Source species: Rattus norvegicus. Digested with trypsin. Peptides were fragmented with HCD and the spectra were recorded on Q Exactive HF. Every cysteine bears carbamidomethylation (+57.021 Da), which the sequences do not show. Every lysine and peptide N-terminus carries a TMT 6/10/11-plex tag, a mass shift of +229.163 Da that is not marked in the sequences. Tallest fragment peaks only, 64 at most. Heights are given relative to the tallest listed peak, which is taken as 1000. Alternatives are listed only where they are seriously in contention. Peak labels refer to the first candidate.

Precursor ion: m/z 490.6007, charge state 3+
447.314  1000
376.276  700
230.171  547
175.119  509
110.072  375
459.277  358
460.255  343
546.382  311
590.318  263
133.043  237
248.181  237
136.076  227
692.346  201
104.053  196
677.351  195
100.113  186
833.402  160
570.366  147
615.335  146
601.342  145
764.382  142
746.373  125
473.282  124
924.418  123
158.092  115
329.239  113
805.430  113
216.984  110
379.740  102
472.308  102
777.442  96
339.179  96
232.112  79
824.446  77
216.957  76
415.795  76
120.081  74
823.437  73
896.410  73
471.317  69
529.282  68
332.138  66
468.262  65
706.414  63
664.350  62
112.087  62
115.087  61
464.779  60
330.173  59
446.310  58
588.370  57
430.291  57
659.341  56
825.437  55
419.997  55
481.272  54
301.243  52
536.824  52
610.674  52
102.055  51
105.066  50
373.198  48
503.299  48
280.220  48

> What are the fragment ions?
376.276 [y1 +K], 447.314 [y2 +A], 546.382 [y3 +V], 706.414 [y4 +C], 459.277 [b2 +TQ], 590.318 [b3 +M], 677.351 [b4 +S], 764.382 [b5 +S], 924.418 [b6 +C], 430.291 [y2-NH3], 659.341 [b4-H2O], 746.373 [b5-H2O], 104.053 [immonium M], 133.043 [immonium C(cam)], 230.171 [tag ion]

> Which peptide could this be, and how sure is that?
* TQMSSCVAK, 99%